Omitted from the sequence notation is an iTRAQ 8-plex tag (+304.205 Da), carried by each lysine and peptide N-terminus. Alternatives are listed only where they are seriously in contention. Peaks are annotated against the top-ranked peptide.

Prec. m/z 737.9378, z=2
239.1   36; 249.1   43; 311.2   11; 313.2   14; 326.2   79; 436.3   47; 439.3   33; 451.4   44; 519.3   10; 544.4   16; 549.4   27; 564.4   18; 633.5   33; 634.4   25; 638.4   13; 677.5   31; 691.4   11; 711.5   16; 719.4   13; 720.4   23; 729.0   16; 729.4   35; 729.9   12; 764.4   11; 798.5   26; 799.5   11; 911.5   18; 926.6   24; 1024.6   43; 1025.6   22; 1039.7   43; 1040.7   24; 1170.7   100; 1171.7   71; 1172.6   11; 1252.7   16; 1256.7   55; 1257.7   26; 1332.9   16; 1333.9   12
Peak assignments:
451.4: y1 +K
564.4: y2 +I
711.5: y3 +F
798.5: y4 +S
926.6: y5 +Q
1039.7: y6 +L
436.3: b1 +M
549.4: b2 +L
677.5: b3 +Q
764.4: b4 +S
911.5: b5 +F
1024.6: b6 +I
729.4: p-H2O++
799.5: y4 13C
1025.6: b6 13C
1040.7: y6 13C
Best candidate: MLQSFIK, high, 99%
PTMs: only the fixed ones; Chemical formula: C54[13C]14H115N15[15N]2O16S; Precursor error: -15.5 ppm; Share of listed intensity explained: 39%

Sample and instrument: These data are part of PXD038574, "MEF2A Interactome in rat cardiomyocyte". This one is from Rattus norvegicus. Conditions of this sample: strain: Sprague Dawley; material: primary neonatal cardiomyocytes; treatment: anti-Flag immunoprecipitation; medium: DMEM/F12 with 10% fetal bovine serum; mixed conditions: 3 Flag-MEF2A transfected and 3 non-transfected control IPs. Cleaved with trypsin. The measurements used Orbitrap Fusion as the mass spectrometer and CID for fragmentation. Expect fragment mass errors of up to 0.5 m/z.